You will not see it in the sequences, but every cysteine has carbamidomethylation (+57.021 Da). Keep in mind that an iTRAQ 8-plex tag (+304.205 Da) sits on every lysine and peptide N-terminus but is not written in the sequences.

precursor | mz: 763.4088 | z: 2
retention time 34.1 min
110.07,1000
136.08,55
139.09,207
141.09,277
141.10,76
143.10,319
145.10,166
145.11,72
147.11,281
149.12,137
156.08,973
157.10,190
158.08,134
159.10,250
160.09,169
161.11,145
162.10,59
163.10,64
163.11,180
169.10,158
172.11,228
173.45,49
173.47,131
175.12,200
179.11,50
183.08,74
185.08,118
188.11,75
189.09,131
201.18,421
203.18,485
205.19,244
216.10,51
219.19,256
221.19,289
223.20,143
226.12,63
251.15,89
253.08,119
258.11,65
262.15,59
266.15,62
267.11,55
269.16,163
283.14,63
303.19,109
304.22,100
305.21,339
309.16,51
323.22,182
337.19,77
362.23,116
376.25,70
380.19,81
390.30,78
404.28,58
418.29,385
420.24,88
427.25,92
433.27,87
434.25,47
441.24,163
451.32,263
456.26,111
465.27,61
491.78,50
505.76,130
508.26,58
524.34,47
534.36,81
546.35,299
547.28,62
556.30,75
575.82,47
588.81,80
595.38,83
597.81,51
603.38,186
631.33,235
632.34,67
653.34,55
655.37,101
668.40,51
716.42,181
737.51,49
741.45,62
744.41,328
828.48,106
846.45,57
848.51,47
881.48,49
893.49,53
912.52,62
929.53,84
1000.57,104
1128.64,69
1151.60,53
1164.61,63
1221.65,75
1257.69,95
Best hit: LQGPQTAQELH [99%]
Elemental formula: C59[13C]7H108N19[15N]O21
Theoretical neutral mass: 1524.8203 Da
Error: -11.3 ppm
Observed mass: 1524.803 Da
Cleavage: one end was not made by the enzyme
Stretches of unproven order: P4-Q5
Fragment matches: 110.07 -> imm(H); 156.08 -> y1; 251.15 -> y2-H2O; 269.16 -> y2; 283.14 -> int QGP; 380.19 -> y3-H2O; 390.30 -> a1; 418.29 -> b1; 508.26 -> y4-H2O; 546.35 -> b2; 603.38 -> b3; 828.48 -> b5; 912.52 -> b6-NH3; 929.53 -> b6; 1000.57 -> b7; 1128.64 -> b8; 1257.69 -> b9

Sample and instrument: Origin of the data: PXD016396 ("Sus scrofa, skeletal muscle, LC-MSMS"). The sample was prepared from Sus scrofa domesticus. Sample conditions: run type: fraction series; strain: Duroc x Landrace x Large White crossbred; material: longissimus dorsi skeletal muscle; multiplexed diets: control (1.31% lysine), lysine deficiency (0.83% lysine), lysine rescue, pooled reference; fraction: 14. Digestion: trypsin. Acquired on Orbitrap Fusion with HCD.